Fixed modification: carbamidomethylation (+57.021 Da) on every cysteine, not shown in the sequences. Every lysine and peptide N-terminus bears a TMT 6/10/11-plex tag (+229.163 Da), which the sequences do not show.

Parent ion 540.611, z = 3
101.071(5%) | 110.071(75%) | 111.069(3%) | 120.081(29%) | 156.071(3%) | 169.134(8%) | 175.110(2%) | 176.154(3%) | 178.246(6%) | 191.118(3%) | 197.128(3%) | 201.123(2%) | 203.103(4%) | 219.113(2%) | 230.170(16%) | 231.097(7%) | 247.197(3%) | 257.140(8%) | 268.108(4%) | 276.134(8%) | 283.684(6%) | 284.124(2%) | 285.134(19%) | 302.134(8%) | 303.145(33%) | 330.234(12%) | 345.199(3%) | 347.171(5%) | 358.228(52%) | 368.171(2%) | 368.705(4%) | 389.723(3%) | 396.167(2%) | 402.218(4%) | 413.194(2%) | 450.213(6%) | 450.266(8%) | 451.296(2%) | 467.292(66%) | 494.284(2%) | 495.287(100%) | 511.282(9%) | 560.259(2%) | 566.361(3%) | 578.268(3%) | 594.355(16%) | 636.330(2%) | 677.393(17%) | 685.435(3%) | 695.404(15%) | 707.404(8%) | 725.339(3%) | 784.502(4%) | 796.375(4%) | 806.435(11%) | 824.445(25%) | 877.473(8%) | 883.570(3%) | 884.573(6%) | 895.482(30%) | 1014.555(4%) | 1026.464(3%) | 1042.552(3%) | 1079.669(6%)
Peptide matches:
1. QHVTEAFQFHF, high, 99%
Modifications: only the fixed ones; Chemical formula: C74[13C]4H107N18[15N]O19; Monoisotopic mass: 1618.8095 Da; Matched intensity: 83%; Backbone bonds with an ion: 9 of 10; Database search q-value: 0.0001; From protein: D-3-phosphoglycerate dehydrogenase (PHGDH, O43175); Protein positions: 523-533; Observed mass: 1618.811 Da; Order taken from the database: H10-F11
Matched peaks:
101.071(5%) imm Q | 110.071(75%) imm H | 111.069(3%) ? | 120.081(29%) imm F | 156.071(3%) ? | 169.134(8%) ? | 175.110(2%) ? | 176.154(3%) ? | 178.246(6%) ? | 191.118(3%) internal AF-CO | 197.128(3%) ? | 201.123(2%) internal VT | 203.103(4%) internal TE-CO | 219.113(2%) internal AF | 230.170(16%) tag ion | 231.097(7%) internal TE | 247.197(3%) ? | 257.140(8%) ? | 268.108(4%) ? | 276.134(8%) internal FQ | 283.684(6%) ? | 284.124(2%) internal TEA-H2O | 285.134(19%) y(2)-H2O | 302.134(8%) internal TEA | 303.145(33%) y(2) | 330.234(12%) a(1) | 345.199(3%) ? | 347.171(5%) internal AFQ | 358.228(52%) b(1) | 368.171(2%) ? | 368.705(4%) ? | 389.723(3%) ? | 396.167(2%) ? | 402.218(4%) ? | 413.194(2%) internal QFH | 450.213(6%) y(3) | 450.266(8%) ? | 451.296(2%) ? | 467.292(66%) a(2) | 494.284(2%) ? | 495.287(100%) b(2) | 511.282(9%) ? | 560.259(2%) y(4)-H2O | 566.361(3%) a(3) | 578.268(3%) y(4) | 594.355(16%) b(3) | 636.330(2%) ? | 677.393(17%) b(4)-H2O | 685.435(3%) ? | 695.404(15%) b(4) | 707.404(8%) ? | 725.339(3%) y(5) | 784.502(4%) ? | 796.375(4%) y(6) | 806.435(11%) b(5)-H2O | 824.445(25%) b(5) | 877.473(8%) b(6)-H2O | 883.570(3%) ? | 884.573(6%) ? | 895.482(30%) b(6) | 1014.555(4%) a(7) | 1026.464(3%) y(8) | 1042.552(3%) b(7) | 1079.669(6%) ?

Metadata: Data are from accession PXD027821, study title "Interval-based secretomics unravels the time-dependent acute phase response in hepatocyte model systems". Sample source (organism): Homo sapiens. Conditions of this sample: material: secretome (cell culture supernatant). Protease: trypsin. The measurements were made on Q Exactive.